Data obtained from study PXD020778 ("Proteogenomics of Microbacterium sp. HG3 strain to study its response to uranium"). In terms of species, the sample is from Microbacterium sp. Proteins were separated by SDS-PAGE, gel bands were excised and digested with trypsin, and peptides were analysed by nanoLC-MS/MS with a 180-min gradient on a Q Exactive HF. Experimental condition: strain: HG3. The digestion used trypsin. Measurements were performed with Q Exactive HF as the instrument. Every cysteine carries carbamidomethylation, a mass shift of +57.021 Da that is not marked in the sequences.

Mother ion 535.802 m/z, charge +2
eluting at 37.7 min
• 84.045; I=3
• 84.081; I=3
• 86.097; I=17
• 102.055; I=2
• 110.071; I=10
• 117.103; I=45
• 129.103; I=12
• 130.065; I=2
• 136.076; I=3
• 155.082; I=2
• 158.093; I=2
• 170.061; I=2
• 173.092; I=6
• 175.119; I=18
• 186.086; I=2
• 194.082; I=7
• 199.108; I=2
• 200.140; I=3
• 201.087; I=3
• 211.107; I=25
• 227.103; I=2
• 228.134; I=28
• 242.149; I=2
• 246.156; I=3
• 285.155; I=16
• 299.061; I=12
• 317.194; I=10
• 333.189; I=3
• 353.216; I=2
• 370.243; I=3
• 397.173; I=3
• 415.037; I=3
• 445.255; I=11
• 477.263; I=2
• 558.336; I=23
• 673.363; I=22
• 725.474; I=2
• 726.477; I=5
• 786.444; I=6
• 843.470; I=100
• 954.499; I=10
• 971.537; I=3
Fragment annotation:
- Q-NH3 immonium, 84.045
- L/I immonium, 86.097
- y1-NH3, 158.093
- y1, 175.119
- internal-QG, 186.086
- a2, 200.140
- b2-NH3, 211.107
- b2, 228.134
- internal-LQ, 242.149
- y2, 246.156
- b3, 285.155
- y3, 317.194
- y4, 445.255
- y9-H2O^2+, 477.263
- y5, 558.336
- y6, 673.363
- y7, 786.444
- y8, 843.470
- y9-NH3, 954.499
- y9, 971.537
Peptide: VQGLDLQAAR
Estimated confidence: very strong, 99%
Not ruled out: n/a
Share of listed intensity explained: 70%
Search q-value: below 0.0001